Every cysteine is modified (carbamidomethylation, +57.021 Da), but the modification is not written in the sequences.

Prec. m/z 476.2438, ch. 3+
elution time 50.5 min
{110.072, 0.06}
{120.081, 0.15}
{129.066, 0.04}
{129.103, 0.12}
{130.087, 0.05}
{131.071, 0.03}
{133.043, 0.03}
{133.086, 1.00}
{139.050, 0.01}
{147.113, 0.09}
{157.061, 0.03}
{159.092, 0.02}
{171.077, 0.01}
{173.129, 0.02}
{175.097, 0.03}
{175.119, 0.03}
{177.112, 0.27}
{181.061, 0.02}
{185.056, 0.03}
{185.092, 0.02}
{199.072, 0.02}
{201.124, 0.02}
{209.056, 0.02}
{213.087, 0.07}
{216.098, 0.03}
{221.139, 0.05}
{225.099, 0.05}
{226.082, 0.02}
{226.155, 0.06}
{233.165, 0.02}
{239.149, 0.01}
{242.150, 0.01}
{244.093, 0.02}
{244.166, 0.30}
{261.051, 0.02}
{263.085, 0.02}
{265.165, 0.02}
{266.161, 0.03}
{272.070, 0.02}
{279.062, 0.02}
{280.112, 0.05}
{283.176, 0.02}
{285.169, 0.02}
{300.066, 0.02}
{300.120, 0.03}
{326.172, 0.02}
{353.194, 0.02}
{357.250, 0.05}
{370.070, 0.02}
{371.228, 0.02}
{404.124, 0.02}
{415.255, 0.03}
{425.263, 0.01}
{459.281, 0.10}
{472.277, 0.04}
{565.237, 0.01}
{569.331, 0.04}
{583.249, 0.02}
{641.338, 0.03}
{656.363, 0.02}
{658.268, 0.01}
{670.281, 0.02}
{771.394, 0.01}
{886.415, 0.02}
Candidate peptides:
1. AGLVGMEQSEHLR (high, 90%)
Calculated monoisotopic mass: 1425.7034 Da; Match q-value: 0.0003; Organism: Mus musculus; Order not shown by the fragments: A1-G2, V4-Q8, S9-E10, H11-L12
Ions assigned:
{110.072, 0.06} "H immonium"
{120.081, 0.15} "n/a"
{129.066, 0.04} "b2"
{129.103, 0.12} "n/a"
{130.087, 0.05} "n/a"
{131.071, 0.03} "n/a"
{133.043, 0.03} "n/a"
{133.086, 1.00} "n/a"
{139.050, 0.01} "n/a"
{147.113, 0.09} "n/a"
{157.061, 0.03} "n/a"
{159.092, 0.02} "n/a"
{171.077, 0.01} "n/a"
{173.129, 0.02} "n/a"
{175.097, 0.03} "n/a"
{175.119, 0.03} "y1"
{177.112, 0.27} "n/a"
{181.061, 0.02} "n/a"
{185.056, 0.03} "n/a"
{185.092, 0.02} "n/a"
{199.072, 0.02} "n/a"
{201.124, 0.02} "n/a"
{209.056, 0.02} "n/a"
{213.087, 0.07} "n/a"
{216.098, 0.03} "n/a"
{221.139, 0.05} "n/a"
{225.099, 0.05} "n/a"
{226.082, 0.02} "n/a"
{226.155, 0.06} "n/a"
{233.165, 0.02} "n/a"
{239.149, 0.01} "n/a"
{242.150, 0.01} "b3"
{244.093, 0.02} "n/a"
{244.166, 0.30} "n/a"
{261.051, 0.02} "n/a"
{263.085, 0.02} "n/a"
{265.165, 0.02} "n/a"
{266.161, 0.03} "n/a"
{272.070, 0.02} "n/a"
{279.062, 0.02} "n/a"
{280.112, 0.05} "n/a"
{283.176, 0.02} "n/a"
{285.169, 0.02} "n/a"
{300.066, 0.02} "n/a"
{300.120, 0.03} "n/a"
{326.172, 0.02} "n/a"
{353.194, 0.02} "n/a"
{357.250, 0.05} "n/a"
{370.070, 0.02} "n/a"
{371.228, 0.02} "n/a"
{404.124, 0.02} "n/a"
{415.255, 0.03} "n/a"
{425.263, 0.01} "y3"
{459.281, 0.10} "n/a"
{472.277, 0.04} "n/a"
{565.237, 0.01} "n/a"
{569.331, 0.04} "n/a"
{583.249, 0.02} "n/a"
{641.338, 0.03} "y5"
{656.363, 0.02} "n/a"
{658.268, 0.01} "n/a"
{670.281, 0.02} "n/a"
{771.394, 0.01} "n/a"
{886.415, 0.02} "n/a"

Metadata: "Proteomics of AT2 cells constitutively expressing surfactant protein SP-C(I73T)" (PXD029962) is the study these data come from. The sample was obtained from Mus musculus. Sample conditions: strain: C57BL/6J; material: isolated lung alveolar type 2 cells; genotype: Sftpc I73T knock-in with Emc3 deletion in AT2 cells (I73T/CreERT;Emc3 flox/flox). Enzymatic digestion was performed using trypsin. Acquired on Q Exactive HF with HCD.